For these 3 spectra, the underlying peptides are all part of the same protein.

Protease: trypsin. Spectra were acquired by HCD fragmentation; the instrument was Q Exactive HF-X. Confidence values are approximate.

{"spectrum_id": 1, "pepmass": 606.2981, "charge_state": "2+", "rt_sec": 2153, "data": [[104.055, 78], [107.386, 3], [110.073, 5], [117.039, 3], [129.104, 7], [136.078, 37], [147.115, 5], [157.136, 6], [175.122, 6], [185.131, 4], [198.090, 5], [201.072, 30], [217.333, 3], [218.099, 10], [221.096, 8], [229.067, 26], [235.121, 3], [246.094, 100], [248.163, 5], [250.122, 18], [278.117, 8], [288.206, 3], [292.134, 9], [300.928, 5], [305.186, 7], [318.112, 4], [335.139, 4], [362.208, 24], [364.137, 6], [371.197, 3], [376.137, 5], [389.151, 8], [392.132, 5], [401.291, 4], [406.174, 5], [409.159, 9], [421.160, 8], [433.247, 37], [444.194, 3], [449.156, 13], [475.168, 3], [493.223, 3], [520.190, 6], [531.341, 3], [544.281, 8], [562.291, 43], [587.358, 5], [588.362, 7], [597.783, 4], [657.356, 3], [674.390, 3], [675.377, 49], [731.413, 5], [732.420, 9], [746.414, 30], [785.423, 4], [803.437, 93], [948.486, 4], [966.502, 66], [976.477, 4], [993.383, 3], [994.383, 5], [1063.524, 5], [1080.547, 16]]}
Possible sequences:
1. MNYGAIEAGGTK (confident, 99%)
Peak identities: 104.06 M immonium, 129.10 y1-H2O+, 136.08 Y immonium, 147.12 y1+, 157.14 internal AI-CO, 185.13 internal AI, 218.10 a2+, 221.10 internal YG, 229.07 b2-NH3+, 246.09 b2+, 248.16 y2+, 250.12 internal NY-CO, 278.12 internal NY, 292.13 internal YGA, 305.19 y3+, 335.14 internal NYG, 362.21 y4+, 371.20 internal GAIE, 392.13 b3-NH3+, 409.16 b3+, 433.25 y5+, 449.16 b4-NH3+, 520.19 b5-NH3+, 544.28 y6-H2O+, 562.29 y6+, 597.78 precursor-NH3++, 675.38 y7+, 746.41 y8+, 785.42 y9-H2O+, 803.44 y9+, 948.49 y10-H2O+, 966.50 y10+, 1063.52 y11-NH3+, 1080.55 y11+

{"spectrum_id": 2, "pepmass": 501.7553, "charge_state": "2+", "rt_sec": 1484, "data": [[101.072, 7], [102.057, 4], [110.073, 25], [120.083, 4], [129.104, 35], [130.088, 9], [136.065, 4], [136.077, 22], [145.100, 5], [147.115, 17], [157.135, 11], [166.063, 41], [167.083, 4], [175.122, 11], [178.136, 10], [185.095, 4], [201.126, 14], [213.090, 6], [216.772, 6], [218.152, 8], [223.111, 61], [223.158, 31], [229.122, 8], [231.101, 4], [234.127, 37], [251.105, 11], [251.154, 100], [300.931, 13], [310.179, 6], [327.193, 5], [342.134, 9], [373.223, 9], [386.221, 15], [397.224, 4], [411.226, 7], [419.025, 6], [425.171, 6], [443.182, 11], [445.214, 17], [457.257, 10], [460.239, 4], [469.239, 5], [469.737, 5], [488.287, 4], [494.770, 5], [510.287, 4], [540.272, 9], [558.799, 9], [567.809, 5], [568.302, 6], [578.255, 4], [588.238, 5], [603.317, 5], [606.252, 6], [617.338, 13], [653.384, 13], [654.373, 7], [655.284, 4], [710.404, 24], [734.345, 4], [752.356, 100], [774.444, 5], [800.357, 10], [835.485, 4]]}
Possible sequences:
1. LHPDETYK (confident, 99%)
Peak identities: 102.06 E immonium, 110.07 H immonium, 129.10 y1-H2O+, 130.09 y1-NH3+, 136.08 Y immonium, 147.12 y1+, 185.10 internal PD-CO, 213.09 internal PD, 223.11 b4-H2O++, 223.16 a2+, 231.10 internal ET, 251.15 b2+, 310.18 y2+, 342.13 internal PDE, 411.23 y3+, 443.18 internal PDET, 445.21 y7++, 540.27 y4+, 606.25 internal PDETY, 734.35 y6-H2O+, 752.36 y6+

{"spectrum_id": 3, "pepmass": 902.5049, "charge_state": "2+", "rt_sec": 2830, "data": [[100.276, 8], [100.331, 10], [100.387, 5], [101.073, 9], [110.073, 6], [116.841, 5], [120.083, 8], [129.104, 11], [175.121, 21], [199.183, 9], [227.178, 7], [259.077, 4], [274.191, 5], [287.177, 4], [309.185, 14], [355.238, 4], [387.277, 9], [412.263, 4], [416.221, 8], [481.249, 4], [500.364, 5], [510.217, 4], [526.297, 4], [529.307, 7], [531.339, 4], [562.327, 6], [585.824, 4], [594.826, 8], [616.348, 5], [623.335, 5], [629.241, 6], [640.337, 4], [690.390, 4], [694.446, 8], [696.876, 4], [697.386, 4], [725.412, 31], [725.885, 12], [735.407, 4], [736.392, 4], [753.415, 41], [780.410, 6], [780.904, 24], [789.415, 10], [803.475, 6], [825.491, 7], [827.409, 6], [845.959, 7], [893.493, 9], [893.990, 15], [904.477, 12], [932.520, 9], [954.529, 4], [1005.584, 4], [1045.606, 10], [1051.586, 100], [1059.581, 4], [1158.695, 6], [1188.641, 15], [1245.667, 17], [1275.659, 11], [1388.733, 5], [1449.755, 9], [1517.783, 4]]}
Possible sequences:
1. LLQGFGHPEMGHILVR (confident, 99%)
Peak identities: 101.07 Q immonium, 110.07 H immonium, 120.08 F immonium, 175.12 y1+, 199.18 a2+, 227.18 b2+, 274.19 y2+, 355.24 b3+, 387.28 y3+, 412.26 b4+, 481.25 b9-H2O++, 500.36 y4+, 526.30 y9++, 585.82 y10-H2O++, 594.83 y10++, 616.35 b6+, 623.34 y11++, 694.45 y6+, 696.88 y12++, 735.41 b7-H2O+, 736.39 b7-NH3+, 753.42 b7+, 780.41 y14-H2O++, 780.90 y14-NH3++, 789.42 y14++, 825.49 y7+, 845.96 y15++, 893.49 precursor-H2O++, 893.99 precursor-NH3++, 954.53 y8+, 1051.59 y9+, 1188.64 y10+, 1245.67 y11+, 1449.76 y13+

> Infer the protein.
Fructokinase (CKN69_05285, A0A2R8A2U8, Carnobacterium divergens).

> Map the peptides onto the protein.
MNYGAIEAGGTK (1-12), LLQGFGHPEMGHILVR (143-158), LHPDETYK (159-166).

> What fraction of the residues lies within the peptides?
Of 285 residues, they cover 36 (13%).